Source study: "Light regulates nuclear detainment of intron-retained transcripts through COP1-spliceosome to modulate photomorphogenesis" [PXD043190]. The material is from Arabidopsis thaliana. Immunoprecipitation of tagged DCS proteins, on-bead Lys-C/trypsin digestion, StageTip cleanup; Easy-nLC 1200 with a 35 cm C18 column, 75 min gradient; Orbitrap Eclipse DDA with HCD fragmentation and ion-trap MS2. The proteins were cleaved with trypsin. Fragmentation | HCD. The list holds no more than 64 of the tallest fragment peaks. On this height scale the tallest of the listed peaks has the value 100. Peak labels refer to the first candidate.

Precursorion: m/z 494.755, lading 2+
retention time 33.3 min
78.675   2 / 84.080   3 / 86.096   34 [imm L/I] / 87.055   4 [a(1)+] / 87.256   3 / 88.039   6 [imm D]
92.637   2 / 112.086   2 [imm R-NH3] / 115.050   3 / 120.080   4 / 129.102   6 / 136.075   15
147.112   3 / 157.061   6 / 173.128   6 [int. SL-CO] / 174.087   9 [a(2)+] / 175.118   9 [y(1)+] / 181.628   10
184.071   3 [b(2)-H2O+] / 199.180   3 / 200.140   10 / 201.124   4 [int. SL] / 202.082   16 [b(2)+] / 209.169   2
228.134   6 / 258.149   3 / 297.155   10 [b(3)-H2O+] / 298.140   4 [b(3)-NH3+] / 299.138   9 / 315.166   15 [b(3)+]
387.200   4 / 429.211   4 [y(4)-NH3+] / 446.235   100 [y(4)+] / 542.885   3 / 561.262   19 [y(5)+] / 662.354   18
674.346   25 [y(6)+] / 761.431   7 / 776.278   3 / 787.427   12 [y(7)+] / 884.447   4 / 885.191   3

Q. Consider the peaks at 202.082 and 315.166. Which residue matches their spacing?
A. The peaks are 113.084 apart, matching leucine or isoleucine (L/I) with residue mass 113.084.

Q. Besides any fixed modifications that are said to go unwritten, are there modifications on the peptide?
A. No modifications to list.

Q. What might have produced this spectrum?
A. NSLIDPSSR
Confidence: 99%

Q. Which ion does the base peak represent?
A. The ion y(4)+ gives the peak at m/z 446.235; it corresponds to the last 4 residues (PSSR), charge 1+.

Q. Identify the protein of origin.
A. Probable inactive receptor kinase At1g27190 (At1g27190, O04567), residues 36 to 44; number of other genes with the same peptide: 2.